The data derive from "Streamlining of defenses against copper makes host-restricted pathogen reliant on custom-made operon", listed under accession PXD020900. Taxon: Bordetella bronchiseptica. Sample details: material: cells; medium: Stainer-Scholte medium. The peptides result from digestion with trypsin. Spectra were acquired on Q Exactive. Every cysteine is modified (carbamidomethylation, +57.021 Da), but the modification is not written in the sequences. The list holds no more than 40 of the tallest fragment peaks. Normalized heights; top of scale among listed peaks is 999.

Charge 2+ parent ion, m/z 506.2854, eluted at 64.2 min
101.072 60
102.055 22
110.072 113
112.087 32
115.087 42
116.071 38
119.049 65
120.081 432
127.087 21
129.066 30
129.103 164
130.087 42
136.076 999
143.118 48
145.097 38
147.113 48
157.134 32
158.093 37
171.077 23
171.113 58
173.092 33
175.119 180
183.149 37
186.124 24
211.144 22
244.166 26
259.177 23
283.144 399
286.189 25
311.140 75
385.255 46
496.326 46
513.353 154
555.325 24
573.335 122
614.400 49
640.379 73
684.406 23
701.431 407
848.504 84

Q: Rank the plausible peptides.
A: YFSTPLRK (0.99)

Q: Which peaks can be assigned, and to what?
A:
mz,ion
112.087,immonium R-NH3
120.081,immonium F
129.103,y1-H2O
130.087,y1-NH3
136.076,immonium Y
147.113,y1
183.149,PL-CO internal
211.144,PL internal
283.144,a2
286.189,y2-NH3
311.140,b2
496.326,y4-NH3
513.353,y4
614.400,y5
684.406,y6-NH3
701.431,y6
848.504,y7

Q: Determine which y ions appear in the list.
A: y1, y4, y5, y6 and y7.

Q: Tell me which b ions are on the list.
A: b2.

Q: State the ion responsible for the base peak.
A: m/z 136.076 is labelled immonium Y, which refers to the immonium ion of tyrosine.

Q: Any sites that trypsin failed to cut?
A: The peptide has 1, after R7.